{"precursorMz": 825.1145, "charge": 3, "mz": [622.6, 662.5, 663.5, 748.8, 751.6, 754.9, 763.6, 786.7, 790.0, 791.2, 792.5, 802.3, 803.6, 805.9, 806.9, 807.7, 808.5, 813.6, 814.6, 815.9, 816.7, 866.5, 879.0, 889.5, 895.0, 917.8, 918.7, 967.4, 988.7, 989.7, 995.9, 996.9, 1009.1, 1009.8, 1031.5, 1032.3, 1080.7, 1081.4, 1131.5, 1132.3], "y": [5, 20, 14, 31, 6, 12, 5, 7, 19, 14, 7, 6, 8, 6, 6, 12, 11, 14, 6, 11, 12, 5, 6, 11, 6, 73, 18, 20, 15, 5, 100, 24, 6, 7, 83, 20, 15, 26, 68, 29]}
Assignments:
| m/z | ion |
|---|---|
| 1131.5 | y10 |
| 917.8 | y17^2+ |
| 967.4 | y18^2+ +V |
| 995.9 | y19^2+ +G |
| 1031.5 | y20^2+ +A |
| 1080.7 | y21^2+ +V |
| 792.5 | b9-H2O |
| 1132.3 | y10 M+1 |
Likeliest peptide: VLTVAGVGIYALANSLYNVDAGHR (confidence 0.90)
Modified residues: none; Molecular formula: C111H177N31O33; Monoisotopic mass: 2472.3125 Da; Intensity explained: 51%; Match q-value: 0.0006; Stretches of unproven order: V1-T3, G8-N14, S15-R24

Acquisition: organism=Selaginella moellendorffii. Recorded for this sample: run type: fraction series; material: green tissue; extract: native protein extract, size exclusion chromatography; fraction: SEC fraction 05. Protease used: trypsin. Instrument: Orbitrap Fusion Lumos. MS2 resolution: low (0.5 m/z tolerance).